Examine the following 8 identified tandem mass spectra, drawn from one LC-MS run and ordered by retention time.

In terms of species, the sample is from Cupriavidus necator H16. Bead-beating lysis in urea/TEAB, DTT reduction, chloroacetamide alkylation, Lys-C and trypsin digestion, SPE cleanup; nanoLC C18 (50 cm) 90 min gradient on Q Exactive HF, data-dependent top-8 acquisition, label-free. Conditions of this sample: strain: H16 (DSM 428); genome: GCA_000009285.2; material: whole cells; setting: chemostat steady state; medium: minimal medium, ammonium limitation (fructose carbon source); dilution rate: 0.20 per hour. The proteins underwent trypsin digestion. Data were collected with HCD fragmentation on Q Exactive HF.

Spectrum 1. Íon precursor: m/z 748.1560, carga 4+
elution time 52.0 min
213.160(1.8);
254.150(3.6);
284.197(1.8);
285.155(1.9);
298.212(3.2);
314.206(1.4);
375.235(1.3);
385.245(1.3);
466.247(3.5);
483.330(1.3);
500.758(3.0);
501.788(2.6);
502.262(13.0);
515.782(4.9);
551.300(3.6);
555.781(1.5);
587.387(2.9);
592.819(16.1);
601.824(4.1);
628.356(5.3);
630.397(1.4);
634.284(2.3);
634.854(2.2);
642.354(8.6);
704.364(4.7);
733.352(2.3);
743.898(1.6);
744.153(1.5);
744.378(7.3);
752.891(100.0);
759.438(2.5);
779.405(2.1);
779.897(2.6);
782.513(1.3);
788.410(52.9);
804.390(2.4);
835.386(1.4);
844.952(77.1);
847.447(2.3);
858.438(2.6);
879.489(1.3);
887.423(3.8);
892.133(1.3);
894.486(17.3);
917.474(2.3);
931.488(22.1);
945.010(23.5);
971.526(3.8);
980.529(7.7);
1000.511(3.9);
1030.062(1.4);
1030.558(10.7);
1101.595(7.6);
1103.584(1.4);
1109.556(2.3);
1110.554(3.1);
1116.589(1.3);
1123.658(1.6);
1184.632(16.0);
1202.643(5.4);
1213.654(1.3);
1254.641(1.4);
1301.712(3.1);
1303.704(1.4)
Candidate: ALIGKFEGDVATVLAPGGEREYEVITVR
Confidence in the match: secure
PTMs: none
Species: Cupriavidus necator
Peak assignments:
213.160(1.8) int VL;
254.150(3.6) none;
284.197(1.8) int LIG;
285.155(1.9) none;
298.212(3.2) b_3;
314.206(1.4) int TVL;
375.235(1.3) y_3;
385.245(1.3) int ATVL;
466.247(3.5) b_9++;
483.330(1.3) b_5;
500.758(3.0) none;
501.788(2.6) none;
502.262(13.0) y_13+++;
515.782(4.9) b_10++;
551.300(3.6) b_11++;
555.781(1.5) none;
587.387(2.9) y_5;
592.819(16.1) b_12-H2O++;
601.824(4.1) b_12++;
628.356(5.3) none;
630.397(1.4) b_6;
634.284(2.3) none;
634.854(2.2) none;
642.354(8.6) b_13-H2O++;
704.364(4.7) y_12++;
733.352(2.3) none;
743.898(1.6) prec-NH3++++;
744.153(1.5) prec-NH3++++ M+1;
744.378(7.3) y_13-NH3++;
752.891(100.0) y_13++;
759.438(2.5) b_7;
779.405(2.1) y_14-H2O++;
779.897(2.6) y_14-NH3++;
782.513(1.3) none;
788.410(52.9) y_14++;
804.390(2.4) none;
835.386(1.4) none;
844.952(77.1) y_15++;
847.447(2.3) none;
858.438(2.6) none;
879.489(1.3) y_7;
887.423(3.8) none;
892.133(1.3) none;
894.486(17.3) y_16++;
917.474(2.3) none;
931.488(22.1) b_9;
945.010(23.5) y_17++;
971.526(3.8) y_18-H2O++;
980.529(7.7) y_18++;
1000.511(3.9) none;
1030.062(1.4) y_19++;
1030.558(10.7) b_10;
1101.595(7.6) b_11;
1103.584(1.4) none;
1109.556(2.3) none;
1110.554(3.1) none;
1116.589(1.3) none;
1123.658(1.6) none;
1184.632(16.0) b_12-H2O;
1202.643(5.4) b_12;
1213.654(1.3) none;
1254.641(1.4) none;
1301.712(3.1) b_13;
1303.704(1.4) none

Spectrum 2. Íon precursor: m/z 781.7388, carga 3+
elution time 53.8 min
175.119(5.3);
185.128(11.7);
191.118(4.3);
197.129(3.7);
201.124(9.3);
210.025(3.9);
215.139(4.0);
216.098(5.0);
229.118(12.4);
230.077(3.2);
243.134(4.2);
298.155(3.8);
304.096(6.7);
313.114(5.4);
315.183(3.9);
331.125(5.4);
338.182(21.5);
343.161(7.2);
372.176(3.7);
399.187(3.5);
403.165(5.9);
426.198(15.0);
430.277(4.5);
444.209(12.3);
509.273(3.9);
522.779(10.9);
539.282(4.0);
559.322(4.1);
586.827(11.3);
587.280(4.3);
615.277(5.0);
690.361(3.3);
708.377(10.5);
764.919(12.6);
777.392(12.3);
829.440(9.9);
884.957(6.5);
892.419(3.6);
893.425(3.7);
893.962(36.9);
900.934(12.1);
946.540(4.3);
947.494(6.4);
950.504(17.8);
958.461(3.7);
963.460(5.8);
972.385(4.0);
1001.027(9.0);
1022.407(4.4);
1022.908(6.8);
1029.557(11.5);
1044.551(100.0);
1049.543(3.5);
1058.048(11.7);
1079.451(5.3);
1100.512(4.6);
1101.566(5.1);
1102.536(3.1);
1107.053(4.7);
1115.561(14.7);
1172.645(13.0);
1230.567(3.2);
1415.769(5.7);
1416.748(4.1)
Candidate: IDNTIEELGWKPGISMEAALR
Confidence in the match: secure
PTMs: none
Species: Cupriavidus necator
Peak assignments:
175.119(5.3) y_1;
185.128(11.7) int AL;
191.118(4.3) none;
197.129(3.7) int TI-H2O;
201.124(9.3) a_2;
210.025(3.9) none;
215.139(4.0) int TI;
216.098(5.0) int NT;
229.118(12.4) b_2;
230.077(3.2) int DN;
243.134(4.2) int IE;
298.155(3.8) none;
304.096(6.7) none;
313.114(5.4) int DNT-H2O;
315.183(3.9) int WK;
331.125(5.4) int DNT;
338.182(21.5) none;
343.161(7.2) b_3;
372.176(3.7) int IEE;
399.187(3.5) none;
403.165(5.9) int MEAA;
426.198(15.0) b_4-H2O;
430.277(4.5) y_4;
444.209(12.3) b_4;
509.273(3.9) none;
522.779(10.9) y_10++;
539.282(4.0) b_5-H2O;
559.322(4.1) y_5;
586.827(11.3) y_11++;
587.280(4.3) none;
615.277(5.0) int PGISME;
690.361(3.3) y_6;
708.377(10.5) y_13++;
764.919(12.6) y_14++;
777.392(12.3) y_7;
829.440(9.9) y_15++;
884.957(6.5) y_16-H2O++;
892.419(3.6) none;
893.425(3.7) none;
893.962(36.9) y_16++;
900.934(12.1) none;
946.540(4.3) none;
947.494(6.4) y_9;
950.504(17.8) y_17++;
958.461(3.7) none;
963.460(5.8) none;
972.385(4.0) none;
1001.027(9.0) y_18++;
1022.407(4.4) none;
1022.908(6.8) none;
1029.557(11.5) none;
1044.551(100.0) y_10;
1049.543(3.5) y_19-NH3++;
1058.048(11.7) y_19++;
1079.451(5.3) none;
1100.512(4.6) none;
1101.566(5.1) none;
1102.536(3.1) none;
1107.053(4.7) y_20-NH3++;
1115.561(14.7) y_20++;
1172.645(13.0) y_11;
1230.567(3.2) none;
1415.769(5.7) none;
1416.748(4.1) none

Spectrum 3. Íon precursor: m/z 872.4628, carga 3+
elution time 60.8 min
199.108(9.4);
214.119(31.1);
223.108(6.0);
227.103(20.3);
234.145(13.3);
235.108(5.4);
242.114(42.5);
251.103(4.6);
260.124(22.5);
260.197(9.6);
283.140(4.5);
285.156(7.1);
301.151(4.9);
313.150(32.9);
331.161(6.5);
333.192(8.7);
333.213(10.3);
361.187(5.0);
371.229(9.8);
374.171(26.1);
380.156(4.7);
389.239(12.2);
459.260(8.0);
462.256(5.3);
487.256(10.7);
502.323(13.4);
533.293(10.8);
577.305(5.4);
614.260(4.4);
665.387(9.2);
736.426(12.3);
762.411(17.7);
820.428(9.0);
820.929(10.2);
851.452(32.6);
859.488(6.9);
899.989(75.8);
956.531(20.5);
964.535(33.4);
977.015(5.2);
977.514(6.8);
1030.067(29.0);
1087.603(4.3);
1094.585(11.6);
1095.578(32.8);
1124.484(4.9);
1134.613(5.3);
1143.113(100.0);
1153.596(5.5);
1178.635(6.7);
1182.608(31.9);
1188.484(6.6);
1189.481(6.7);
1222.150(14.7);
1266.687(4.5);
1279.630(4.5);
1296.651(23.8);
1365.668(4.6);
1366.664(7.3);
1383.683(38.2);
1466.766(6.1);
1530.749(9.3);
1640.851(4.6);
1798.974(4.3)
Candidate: TASAPEFLPFVRPDIDAAAIAEVSK
Confidence in the match: secure
PTMs: none
Species: Cupriavidus necator
Peak assignments:
199.108(9.4) int PE-CO;
214.119(31.1) none;
223.108(6.0) none;
227.103(20.3) int PE;
234.145(13.3) y_2;
235.108(5.4) none;
242.114(42.5) b_3-H2O;
251.103(4.6) none;
260.124(22.5) b_3;
260.197(9.6) none;
283.140(4.5) none;
285.156(7.1) none;
301.151(4.9) none;
313.150(32.9) b_4-H2O;
331.161(6.5) b_4;
333.192(8.7) none;
333.213(10.3) y_3;
361.187(5.0) none;
371.229(9.8) none;
374.171(26.1) int PEF;
380.156(4.7) none;
389.239(12.2) none;
459.260(8.0) none;
462.256(5.3) y_4;
487.256(10.7) int PEFL;
502.323(13.4) none;
533.293(10.8) y_5;
577.305(5.4) none;
614.260(4.4) none;
665.387(9.2) none;
736.426(12.3) none;
762.411(17.7) none;
820.428(9.0) none;
820.929(10.2) none;
851.452(32.6) none;
859.488(6.9) y_9;
899.989(75.8) y_17++;
956.531(20.5) y_18++;
964.535(33.4) none;
977.015(5.2) none;
977.514(6.8) none;
1030.067(29.0) y_19++;
1087.603(4.3) y_11;
1094.585(11.6) y_20++;
1095.578(32.8) none;
1124.484(4.9) none;
1134.613(5.3) none;
1143.113(100.0) y_21++;
1153.596(5.5) none;
1178.635(6.7) y_22++;
1182.608(31.9) b_23-H2O++;
1188.484(6.6) none;
1189.481(6.7) none;
1222.150(14.7) y_23++;
1266.687(4.5) none;
1279.630(4.5) none;
1296.651(23.8) none;
1365.668(4.6) none;
1366.664(7.3) none;
1383.683(38.2) none;
1466.766(6.1) none;
1530.749(9.3) none;
1640.851(4.6) none;
1798.974(4.3) y_17
Further peaks fit a co-eluting peptide: GGVFSNSMIDAYIELK [z=2] - b_3 214.119, y_2 260.197, b_4 361.187, y_3 389.239, y_4 502.323, y_5 665.387, y_6 736.426, y_7 851.452, y_8 964.535, y_9 1095.578, y_11 1296.651, y_12 1383.683, y_13 1530.749

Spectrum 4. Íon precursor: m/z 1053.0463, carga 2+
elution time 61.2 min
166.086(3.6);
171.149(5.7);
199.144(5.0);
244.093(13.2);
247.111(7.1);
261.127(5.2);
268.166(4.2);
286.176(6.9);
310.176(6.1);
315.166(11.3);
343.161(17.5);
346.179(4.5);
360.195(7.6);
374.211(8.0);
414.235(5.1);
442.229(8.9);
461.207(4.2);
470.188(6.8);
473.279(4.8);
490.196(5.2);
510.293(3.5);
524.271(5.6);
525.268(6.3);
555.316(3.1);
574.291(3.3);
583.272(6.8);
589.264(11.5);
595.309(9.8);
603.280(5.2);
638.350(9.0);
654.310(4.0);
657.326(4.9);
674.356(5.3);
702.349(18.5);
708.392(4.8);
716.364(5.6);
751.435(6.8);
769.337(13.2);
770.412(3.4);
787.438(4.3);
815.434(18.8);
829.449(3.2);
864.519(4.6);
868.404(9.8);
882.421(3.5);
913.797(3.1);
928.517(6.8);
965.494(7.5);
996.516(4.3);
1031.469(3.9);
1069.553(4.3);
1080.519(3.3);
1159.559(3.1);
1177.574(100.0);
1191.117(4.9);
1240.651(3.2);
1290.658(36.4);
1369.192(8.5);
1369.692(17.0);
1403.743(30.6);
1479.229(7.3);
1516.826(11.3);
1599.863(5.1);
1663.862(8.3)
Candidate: GADVVM(+15.99)ILLPDEQIADVYK
Confidence in the match: secure
PTMs: oxidation on M6
Species: Cupriavidus necator
Peak assignments:
166.086(3.6) none;
171.149(5.7) int VV-CO;
199.144(5.0) int VV;
244.093(13.2) b_3;
247.111(7.1) int VM(+15.99);
261.127(5.2) int M(+15.99)I;
268.166(4.2) none;
286.176(6.9) none;
310.176(6.1) y_2;
315.166(11.3) a_4;
343.161(17.5) b_4;
346.179(4.5) int VVM(+15.99);
360.195(7.6) int VM(+15.99)I;
374.211(8.0) int M(+15.99)IL;
414.235(5.1) a_5;
442.229(8.9) b_5;
461.207(4.2) int DVVM(+15.99);
470.188(6.8) int PDEQ;
473.279(4.8) int VM(+15.99)IL;
490.196(5.2) none;
510.293(3.5) none;
524.271(5.6) y_4;
525.268(6.3) b_6-CH4SO;
555.316(3.1) none;
574.291(3.3) none;
583.272(6.8) int PDEQI;
589.264(11.5) b_6;
595.309(9.8) y_5;
603.280(5.2) none;
638.350(9.0) b_7-CH4SO;
654.310(4.0) int PDEQIA;
657.326(4.9) none;
674.356(5.3) a_7;
702.349(18.5) b_7;
708.392(4.8) y_6;
716.364(5.6) none;
751.435(6.8) b_8-CH4SO;
769.337(13.2) none;
770.412(3.4) none;
787.438(4.3) a_8;
815.434(18.8) b_8;
829.449(3.2) none;
864.519(4.6) b_9-CH4SO;
868.404(9.8) none;
882.421(3.5) none;
913.797(3.1) none;
928.517(6.8) b_9;
965.494(7.5) y_8;
996.516(4.3) none;
1031.469(3.9) none;
1069.553(4.3) none;
1080.519(3.3) y_9;
1159.559(3.1) y_10-H2O;
1177.574(100.0) y_10;
1191.117(4.9) none;
1240.651(3.2) none;
1290.658(36.4) y_11;
1369.192(8.5) none;
1369.692(17.0) none;
1403.743(30.6) y_12;
1479.229(7.3) none;
1516.826(11.3) y_13;
1599.863(5.1) y_14-CH4SO;
1663.862(8.3) y_14

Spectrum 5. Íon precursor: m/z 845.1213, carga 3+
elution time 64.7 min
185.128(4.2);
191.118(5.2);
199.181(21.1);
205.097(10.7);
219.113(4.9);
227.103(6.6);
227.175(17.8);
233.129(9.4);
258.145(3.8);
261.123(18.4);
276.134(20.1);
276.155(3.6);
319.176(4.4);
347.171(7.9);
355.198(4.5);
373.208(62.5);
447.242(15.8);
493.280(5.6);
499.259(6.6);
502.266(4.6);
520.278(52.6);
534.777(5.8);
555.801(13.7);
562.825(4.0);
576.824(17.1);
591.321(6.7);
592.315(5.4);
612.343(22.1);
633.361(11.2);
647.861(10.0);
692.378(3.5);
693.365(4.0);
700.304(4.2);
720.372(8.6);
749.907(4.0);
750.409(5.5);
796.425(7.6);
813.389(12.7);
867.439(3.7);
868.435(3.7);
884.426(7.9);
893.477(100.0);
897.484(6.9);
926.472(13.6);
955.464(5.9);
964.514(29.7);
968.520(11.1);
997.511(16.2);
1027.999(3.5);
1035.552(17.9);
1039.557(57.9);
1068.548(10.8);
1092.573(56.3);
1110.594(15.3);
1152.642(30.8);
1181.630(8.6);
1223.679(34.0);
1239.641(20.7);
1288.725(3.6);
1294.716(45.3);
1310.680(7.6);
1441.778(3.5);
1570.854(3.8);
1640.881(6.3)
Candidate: LILSGFHEAALAAFGAAPYIFPEK
Confidence in the match: secure
PTMs: none
Species: Cupriavidus necator
Peak assignments:
185.128(4.2) int AL;
191.118(5.2) int AF-CO;
199.181(21.1) a_2;
205.097(10.7) int GF;
219.113(4.9) int AF;
227.103(6.6) int PE;
227.175(17.8) b_2;
233.129(9.4) int PY-CO;
258.145(3.8) y_2-H2O;
261.123(18.4) int PY;
276.134(20.1) int AFG;
276.155(3.6) y_2;
319.176(4.4) none;
347.171(7.9) int AAFG;
355.198(4.5) y_3-H2O;
373.208(62.5) y_3;
447.242(15.8) y_7++;
493.280(5.6) none;
499.259(6.6) none;
502.266(4.6) y_4-H2O;
520.278(52.6) y_4;
534.777(5.8) none;
555.801(13.7) none;
562.825(4.0) none;
576.824(17.1) b_11++;
591.321(6.7) none;
592.315(5.4) none;
612.343(22.1) b_12++;
633.361(11.2) y_5;
647.861(10.0) b_13++;
692.378(3.5) none;
693.365(4.0) none;
700.304(4.2) none;
720.372(8.6) none;
749.907(4.0) b_15++;
750.409(5.5) b_15++ M+1;
796.425(7.6) y_6;
813.389(12.7) none;
867.439(3.7) none;
868.435(3.7) none;
884.426(7.9) none;
893.477(100.0) y_7;
897.484(6.9) b_8;
926.472(13.6) none;
955.464(5.9) none;
964.514(29.7) y_8;
968.520(11.1) b_9;
997.511(16.2) none;
1027.999(3.5) none;
1035.552(17.9) y_9;
1039.557(57.9) b_10;
1068.548(10.8) none;
1092.573(56.3) y_10;
1110.594(15.3) none;
1152.642(30.8) b_11;
1181.630(8.6) none;
1223.679(34.0) b_12;
1239.641(20.7) y_11;
1288.725(3.6) none;
1294.716(45.3) b_13;
1310.680(7.6) y_12;
1441.778(3.5) b_14;
1570.854(3.8) none;
1640.881(6.3) b_17

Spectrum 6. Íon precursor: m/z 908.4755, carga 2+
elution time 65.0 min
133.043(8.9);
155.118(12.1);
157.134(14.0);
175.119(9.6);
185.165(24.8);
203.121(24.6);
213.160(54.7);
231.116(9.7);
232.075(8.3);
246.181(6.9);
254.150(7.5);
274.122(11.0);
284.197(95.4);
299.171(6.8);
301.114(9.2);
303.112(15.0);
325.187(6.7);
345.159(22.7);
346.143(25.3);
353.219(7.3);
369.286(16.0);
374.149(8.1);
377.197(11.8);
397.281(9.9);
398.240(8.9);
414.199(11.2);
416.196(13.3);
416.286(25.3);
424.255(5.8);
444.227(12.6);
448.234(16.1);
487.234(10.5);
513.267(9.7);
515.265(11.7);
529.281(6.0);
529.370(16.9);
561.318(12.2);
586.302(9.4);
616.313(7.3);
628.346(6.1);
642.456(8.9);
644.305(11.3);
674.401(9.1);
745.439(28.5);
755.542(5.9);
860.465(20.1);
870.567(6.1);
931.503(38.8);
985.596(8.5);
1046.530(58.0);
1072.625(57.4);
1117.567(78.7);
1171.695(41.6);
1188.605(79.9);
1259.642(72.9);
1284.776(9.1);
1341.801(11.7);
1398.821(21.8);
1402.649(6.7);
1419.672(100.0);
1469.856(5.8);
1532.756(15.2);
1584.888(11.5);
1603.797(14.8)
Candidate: LVAIC(+57.02)AAADADALLAAMR
Confidence in the match: secure
PTMs: carbamidomethylation on C5
Species: Cupriavidus necator
Peak assignments:
133.043(8.9) imm. C(cam);
155.118(12.1) none;
157.134(14.0) none;
175.119(9.6) y_1;
185.165(24.8) a_2;
203.121(24.6) none;
213.160(54.7) b_2;
231.116(9.7) none;
232.075(8.3) int C(+57.02)A;
246.181(6.9) none;
254.150(7.5) none;
274.122(11.0) int IC(+57.02);
284.197(95.4) b_3;
299.171(6.8) none;
301.114(9.2) none;
303.112(15.0) int C(+57.02)AA;
325.187(6.7) none;
345.159(22.7) int AIC(+57.02);
346.143(25.3) none;
353.219(7.3) none;
369.286(16.0) a_4;
374.149(8.1) int C(+57.02)AAA;
377.197(11.8) y_3;
397.281(9.9) b_4;
398.240(8.9) none;
414.199(11.2) none;
416.196(13.3) int AIC(+57.02)A;
416.286(25.3) none;
424.255(5.8) none;
444.227(12.6) int VAIC(+57.02);
448.234(16.1) y_4;
487.234(10.5) none;
513.267(9.7) none;
515.265(11.7) none;
529.281(6.0) none;
529.370(16.9) none;
561.318(12.2) y_5;
586.302(9.4) none;
616.313(7.3) none;
628.346(6.1) b_6;
642.456(8.9) none;
644.305(11.3) none;
674.401(9.1) y_6;
745.439(28.5) y_7;
755.542(5.9) none;
860.465(20.1) y_8;
870.567(6.1) none;
931.503(38.8) y_9;
985.596(8.5) none;
1046.530(58.0) y_10;
1072.625(57.4) none;
1117.567(78.7) y_11;
1171.695(41.6) none;
1188.605(79.9) y_12;
1259.642(72.9) y_13;
1284.776(9.1) none;
1341.801(11.7) none;
1398.821(21.8) none;
1402.649(6.7) y_14-NH3;
1419.672(100.0) y_14;
1469.856(5.8) none;
1532.756(15.2) y_15;
1584.888(11.5) none;
1603.797(14.8) y_16
Further peaks fit a co-eluting peptide: VMDAGGLVSDDIIIGLVK [z=2] - b_2 231.116, y_2 246.181, b_3 346.143, y_4 416.286, y_5 529.370, y_6 642.456, b_7 644.305, y_7 755.542, y_8 870.567, y_9 985.596, y_10 1072.625, y_11 1171.695, y_12 1284.776, y_13 1341.801, y_14 1398.821, y_15 1469.856, y_16 1584.888

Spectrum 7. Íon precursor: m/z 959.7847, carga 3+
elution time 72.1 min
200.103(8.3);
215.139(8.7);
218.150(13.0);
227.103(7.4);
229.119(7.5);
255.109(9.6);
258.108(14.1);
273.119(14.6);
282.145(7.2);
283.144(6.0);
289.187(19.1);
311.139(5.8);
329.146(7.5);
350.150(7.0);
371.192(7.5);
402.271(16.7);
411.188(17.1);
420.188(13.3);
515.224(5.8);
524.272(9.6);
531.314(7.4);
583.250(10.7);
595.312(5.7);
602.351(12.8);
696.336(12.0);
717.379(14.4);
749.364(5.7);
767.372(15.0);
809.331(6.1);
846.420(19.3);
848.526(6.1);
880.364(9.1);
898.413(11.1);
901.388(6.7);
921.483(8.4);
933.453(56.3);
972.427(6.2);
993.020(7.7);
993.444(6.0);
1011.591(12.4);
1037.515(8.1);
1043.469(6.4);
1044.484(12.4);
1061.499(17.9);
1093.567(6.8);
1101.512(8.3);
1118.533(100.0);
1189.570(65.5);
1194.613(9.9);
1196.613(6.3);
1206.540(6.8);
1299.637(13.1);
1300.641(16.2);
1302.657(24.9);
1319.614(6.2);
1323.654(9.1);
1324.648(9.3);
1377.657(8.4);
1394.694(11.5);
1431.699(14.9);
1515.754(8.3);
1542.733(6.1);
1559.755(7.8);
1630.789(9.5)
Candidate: GSQFYLAMYWAQELAGQSEDAELAAK
Confidence in the match: secure
PTMs: none
Species: Cupriavidus necator
Peak assignments:
200.103(8.3) int AQ;
215.139(8.7) none;
218.150(13.0) y_2;
227.103(7.4) none;
229.119(7.5) none;
255.109(9.6) b_3-H2O;
258.108(14.1) int QE;
273.119(14.6) b_3;
282.145(7.2) none;
283.144(6.0) int FY-CO;
289.187(19.1) y_3;
311.139(5.8) int FY;
329.146(7.5) int AQE;
350.150(7.0) int YW;
371.192(7.5) int QEL;
402.271(16.7) y_4;
411.188(17.1) none;
420.188(13.3) b_4;
515.224(5.8) int WAQE;
524.272(9.6) none;
531.314(7.4) y_5;
583.250(10.7) b_5;
595.312(5.7) none;
602.351(12.8) y_6;
696.336(12.0) b_6;
717.379(14.4) y_7;
749.364(5.7) b_7-H2O;
767.372(15.0) b_7;
809.331(6.1) none;
846.420(19.3) y_8;
848.526(6.1) none;
880.364(9.1) none;
898.413(11.1) b_8;
901.388(6.7) none;
921.483(8.4) none;
933.453(56.3) y_9;
972.427(6.2) none;
993.020(7.7) none;
993.444(6.0) none;
1011.591(12.4) none;
1037.515(8.1) none;
1043.469(6.4) b_9-H2O;
1044.484(12.4) y_10-NH3;
1061.499(17.9) none;
1093.567(6.8) none;
1101.512(8.3) y_11-NH3;
1118.533(100.0) y_11;
1189.570(65.5) y_12;
1194.613(9.9) none;
1196.613(6.3) none;
1206.540(6.8) none;
1299.637(13.1) none;
1300.641(16.2) none;
1302.657(24.9) y_13;
1319.614(6.2) none;
1323.654(9.1) none;
1324.648(9.3) none;
1377.657(8.4) none;
1394.694(11.5) none;
1431.699(14.9) y_14;
1515.754(8.3) none;
1542.733(6.1) y_15-NH3;
1559.755(7.8) y_15;
1630.789(9.5) y_16

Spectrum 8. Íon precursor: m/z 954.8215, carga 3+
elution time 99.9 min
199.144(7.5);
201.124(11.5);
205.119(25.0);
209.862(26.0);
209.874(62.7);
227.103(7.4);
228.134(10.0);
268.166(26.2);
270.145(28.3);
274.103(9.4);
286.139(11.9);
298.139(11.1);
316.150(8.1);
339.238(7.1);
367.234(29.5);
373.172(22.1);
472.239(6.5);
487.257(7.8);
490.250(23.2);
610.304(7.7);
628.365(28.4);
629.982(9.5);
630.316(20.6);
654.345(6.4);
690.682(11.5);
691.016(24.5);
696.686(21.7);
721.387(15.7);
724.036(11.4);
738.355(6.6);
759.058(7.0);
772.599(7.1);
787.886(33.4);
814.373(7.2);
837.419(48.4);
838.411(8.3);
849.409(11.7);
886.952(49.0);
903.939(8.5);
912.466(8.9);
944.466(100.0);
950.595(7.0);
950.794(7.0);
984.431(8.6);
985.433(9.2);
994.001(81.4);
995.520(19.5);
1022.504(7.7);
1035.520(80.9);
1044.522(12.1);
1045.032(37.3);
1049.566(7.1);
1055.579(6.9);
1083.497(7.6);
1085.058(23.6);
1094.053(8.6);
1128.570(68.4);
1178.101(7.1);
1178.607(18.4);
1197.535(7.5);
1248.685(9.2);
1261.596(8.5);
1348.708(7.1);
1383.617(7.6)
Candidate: M(+15.99)VGDHPVSVALHTDVVVDVTVSVVGESV
Confidence in the match: probable
PTMs: oxidation on M1
Species: Cupriavidus necator
Peak assignments:
199.144(7.5) int VV;
201.124(11.5) int VT;
205.119(25.0) y_2;
209.862(26.0) none;
209.874(62.7) none;
227.103(7.4) none;
228.134(10.0) none;
268.166(26.2) none;
270.145(28.3) none;
274.103(9.4) int GES;
286.139(11.9) int VGE;
298.139(11.1) none;
316.150(8.1) y_3-H2O;
339.238(7.1) none;
367.234(29.5) none;
373.172(22.1) y_4-H2O;
472.239(6.5) y_5-H2O;
487.257(7.8) none;
490.250(23.2) y_5;
610.304(7.7) none;
628.365(28.4) none;
629.982(9.5) none;
630.316(20.6) b_12++;
654.345(6.4) none;
690.682(11.5) none;
691.016(24.5) none;
696.686(21.7) none;
721.387(15.7) none;
724.036(11.4) none;
738.355(6.6) b_14++;
759.058(7.0) none;
772.599(7.1) none;
787.886(33.4) b_15++;
814.373(7.2) none;
837.419(48.4) b_16++;
838.411(8.3) none;
849.409(11.7) none;
886.952(49.0) b_17++;
903.939(8.5) none;
912.466(8.9) none;
944.466(100.0) b_18++;
950.595(7.0) none;
950.794(7.0) none;
984.431(8.6) none;
985.433(9.2) none;
994.001(81.4) b_19++;
995.520(19.5) none;
1022.504(7.7) none;
1035.520(80.9) b_20-H2O++;
1044.522(12.1) b_20++;
1045.032(37.3) none;
1049.566(7.1) none;
1055.579(6.9) none;
1083.497(7.6) none;
1085.058(23.6) b_21-H2O++;
1094.053(8.6) b_21++;
1128.570(68.4) b_22-H2O++;
1178.101(7.1) b_23-H2O++;
1178.607(18.4) b_23-H2O++ M+1;
1197.535(7.5) none;
1248.685(9.2) none;
1261.596(8.5) none;
1348.708(7.1) none;
1383.617(7.6) none